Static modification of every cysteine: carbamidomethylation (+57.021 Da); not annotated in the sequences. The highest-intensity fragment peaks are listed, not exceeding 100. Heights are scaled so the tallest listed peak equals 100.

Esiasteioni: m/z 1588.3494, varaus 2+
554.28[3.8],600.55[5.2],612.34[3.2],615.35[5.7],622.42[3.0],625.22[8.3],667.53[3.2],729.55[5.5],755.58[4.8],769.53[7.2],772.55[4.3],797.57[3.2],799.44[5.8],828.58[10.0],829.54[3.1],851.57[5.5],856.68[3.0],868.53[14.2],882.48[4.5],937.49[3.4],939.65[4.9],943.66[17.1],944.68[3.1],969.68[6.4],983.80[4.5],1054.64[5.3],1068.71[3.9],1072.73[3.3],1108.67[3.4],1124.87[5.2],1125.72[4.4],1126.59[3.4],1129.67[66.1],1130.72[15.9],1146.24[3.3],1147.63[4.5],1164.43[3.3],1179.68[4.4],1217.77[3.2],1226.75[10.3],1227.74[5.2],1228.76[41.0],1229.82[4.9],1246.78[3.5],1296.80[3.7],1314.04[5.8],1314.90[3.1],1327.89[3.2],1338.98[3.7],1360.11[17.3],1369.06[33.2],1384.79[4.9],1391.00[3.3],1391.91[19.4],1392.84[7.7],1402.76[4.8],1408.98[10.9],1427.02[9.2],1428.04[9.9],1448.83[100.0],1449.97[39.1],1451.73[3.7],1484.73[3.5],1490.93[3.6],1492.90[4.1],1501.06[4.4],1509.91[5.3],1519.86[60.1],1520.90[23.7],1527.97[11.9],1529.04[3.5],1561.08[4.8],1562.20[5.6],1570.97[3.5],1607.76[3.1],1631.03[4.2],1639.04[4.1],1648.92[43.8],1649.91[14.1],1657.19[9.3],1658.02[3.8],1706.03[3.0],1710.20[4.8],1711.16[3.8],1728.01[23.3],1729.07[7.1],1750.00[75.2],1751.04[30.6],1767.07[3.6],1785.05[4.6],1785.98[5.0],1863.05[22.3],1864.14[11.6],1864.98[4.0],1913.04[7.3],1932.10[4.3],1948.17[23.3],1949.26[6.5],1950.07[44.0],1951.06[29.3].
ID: ILNVPFAIADATSLTEAGYVGEDVENILLK, probability 99%
PTMs: none; Calculated monoisotopic mass: 3174.6700 Da; Precursor mass error: +4.5 ppm; Explained intensity: 81%; Backbone bonds with an ion: 20 of 29; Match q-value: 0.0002; From protein: ATP-dependent Clp protease ATP-binding subunit ClpX (clpX, P50866); Residues: 132-161; Protein's organism: Bacillus subtilis; Neutral mass: 3174.684 Da; Residues the ladder does not order: I1-V4, P5-F6, D10-A11, N26-K30
Labelled peaks:
600.55 y5
667.53 b6-NH3
729.55 y6
755.58 b7
828.58 y7
829.54 y7 isotope
851.57 b8-NH3
868.53 b8
939.65 b9
943.66 y8
944.68 y8 isotope
1072.73 y9
1108.67 b11-NH3
1125.72 b11
1126.59 b11 isotope
1129.67 y10
1130.72 y10 isotope
1226.75 b12
1227.74 b12 isotope
1228.76 y11
1229.82 y11 isotope
1246.78 y24++
1296.80 b13-NH3
1369.06 y26++
1391.91 y12
1392.84 y12 isotope
1408.98 b14-H2O
1427.02 b14
1428.04 b14 isotope
1448.83 y13
1449.97 y13 isotope
1509.91 b15-H2O
1519.86 y14
1520.90 y14 isotope
1527.97 b15
1529.04 b15 isotope
1639.04 b16-H2O
1648.92 y15
1649.91 y15 isotope
1728.01 b17
1729.07 b17 isotope
1750.00 y16
1751.04 y16 isotope
1767.07 b18-H2O
1785.05 b18
1785.98 b18 isotope
1863.05 y17
1864.14 y17 isotope
1932.10 y18-H2O
1948.17 b19
1949.26 b19 isotope
1950.07 y18
1951.06 y18 isotope

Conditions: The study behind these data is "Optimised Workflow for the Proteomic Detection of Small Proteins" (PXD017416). This one is from Bacillus subtilis subsp. subtilis str. 168. Experimental condition: strain: 168 trp+; material: cells; extract: trypsin digest; method: LTQ Orbitrap Elite, CID. Digested with trypsin. Dissociation method: CID. Low-resolution MS/MS; allow 0.5 m/z on fragment masses.